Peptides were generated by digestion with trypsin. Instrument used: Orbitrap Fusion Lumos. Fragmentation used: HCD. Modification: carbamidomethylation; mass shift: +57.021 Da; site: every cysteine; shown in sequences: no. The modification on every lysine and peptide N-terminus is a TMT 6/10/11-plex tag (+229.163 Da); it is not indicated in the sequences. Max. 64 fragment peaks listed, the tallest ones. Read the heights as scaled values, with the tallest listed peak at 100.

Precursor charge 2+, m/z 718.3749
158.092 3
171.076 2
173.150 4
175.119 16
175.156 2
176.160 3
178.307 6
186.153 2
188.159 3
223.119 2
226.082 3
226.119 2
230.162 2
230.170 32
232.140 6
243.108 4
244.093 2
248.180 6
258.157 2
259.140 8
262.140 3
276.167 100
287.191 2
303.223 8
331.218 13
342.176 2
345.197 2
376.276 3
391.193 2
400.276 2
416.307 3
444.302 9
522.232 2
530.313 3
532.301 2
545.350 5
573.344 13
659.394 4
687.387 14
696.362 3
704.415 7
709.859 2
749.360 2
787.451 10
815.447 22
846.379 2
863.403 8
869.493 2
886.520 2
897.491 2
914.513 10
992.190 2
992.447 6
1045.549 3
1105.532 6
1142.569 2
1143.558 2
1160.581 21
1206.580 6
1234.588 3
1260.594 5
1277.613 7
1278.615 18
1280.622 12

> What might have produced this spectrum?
{"TLENQVMDTR": "secure, 99%"}

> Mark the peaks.
158.092	y1-NH3
175.119	y1
226.082	int EN-H2O
230.170	cleaved tag
243.108	int NQ
244.093	int EN
258.157	y2-H2O
259.140	y2-NH3
276.167	y2
303.223	a1
331.218	b1
342.176	int NQV
391.193	y3
416.307	a2
444.302	b2
522.232	y4
545.350	a3
573.344	b3
659.394	a4
687.387	b4
709.859	precursor-NH3²⁺
749.360	y6
787.451	a5
815.447	b5
846.379	y7-NH3
863.403	y7
886.520	a6
897.491	b6-NH3
914.513	b6
992.447	y8
1045.549	b7
1105.532	y9
1142.569	b8-H2O
1143.558	b8-NH3
1160.581	b8